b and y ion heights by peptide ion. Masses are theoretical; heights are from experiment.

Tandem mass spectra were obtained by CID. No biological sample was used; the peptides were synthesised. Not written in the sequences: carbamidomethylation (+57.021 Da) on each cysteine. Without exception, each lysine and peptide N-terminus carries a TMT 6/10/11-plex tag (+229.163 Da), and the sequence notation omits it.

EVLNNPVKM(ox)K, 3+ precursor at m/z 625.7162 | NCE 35
[1076.690,3%] (y5+) | [995.572,10%] (b7+)
[979.637,3%] (y4+) | [896.504,3%] (b6+)
[880.569,14%] (y3+) | [799.451,68%] (b5+)
[758.968,37%] (y9++) | [750.436,15%] (b9++)
[709.434,18%] (y8++) | [685.408,25%] (b4+)
[676.919,100%] (b8++) | [652.892,13%] (y7++)
[595.870,11%] (y6++) | [571.365,21%] (b3+)
[538.849,35%] (y5++) | [523.311,11%] (y2+)
[490.322,3%] (y4++) | [458.281,25%] (b2+)
[440.788,8%] (y3++) | [376.276,20%] (y1+)
[359.213,25%] (b1+)

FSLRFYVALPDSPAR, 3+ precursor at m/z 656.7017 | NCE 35
[1326.777,1%] (b9+) | [1213.693,1%] (b8+)
[1142.656,1%] (b7+) | [925.510,1%] (y9+)
[897.493,8%] (b14++) | [826.442,3%] (y8+)
[813.448,8%] (b12++) | [796.433,18%] (y14++)
[769.932,100%] (b11++) | [755.405,2%] (y7+)
[733.456,2%] (b4+) | [712.419,2%] (b10++)
[663.892,13%] (b9++) | [642.321,26%] (y6+)
[618.325,3%] (y11++) | [607.350,13%] (b8++)
[577.355,4%] (b3+) | [571.832,5%] (b7++)
[545.268,1%] (y5+) | [544.790,6%] (y10++)
[522.297,3%] (b6++) | [464.271,1%] (b2+)
[440.766,1%] (b5++) | [430.241,48%] (y4+)
[413.725,2%] (y8++) | [367.232,2%] (b4++)
[343.209,1%] (y3+)

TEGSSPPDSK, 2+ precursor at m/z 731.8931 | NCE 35
[1132.568,8%] (y9+) | [1087.510,3%] (b9+)
[1003.526,22%] (y8+) | [1000.478,100%] (b8+)
[946.504,4%] (y7+) | [859.472,13%] (y6+)
[772.440,48%] (y5+) | [691.346,48%] (b5+)
[675.387,7%] (y4+) | [604.314,15%] (b4+)
[578.335,4%] (y3+) | [517.282,7%] (b3+)
[473.756,2%] (y7++) | [463.308,100%] (y2+)
[460.260,19%] (b2+) | [386.724,2%] (y5++)
[376.276,9%] (y1+) | [331.218,6%] (b1+)

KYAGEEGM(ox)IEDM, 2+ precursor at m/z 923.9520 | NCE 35
[1340.692,3%] (b8+) | [1193.657,7%] (b7+)
[1136.635,21%] (b6+) | [1007.593,17%] (b5+)
[878.550,7%] (b4+) | [849.426,100%] (b11++)
[840.311,14%] (y7+) | [821.529,14%] (b3+)
[791.913,66%] (b10++) | [750.491,7%] (b2+)
[727.392,24%] (b9++) | [670.850,45%] (b8++)
[597.332,24%] (b7++) | [587.428,10%] (b1+)
[568.821,28%] (b6++)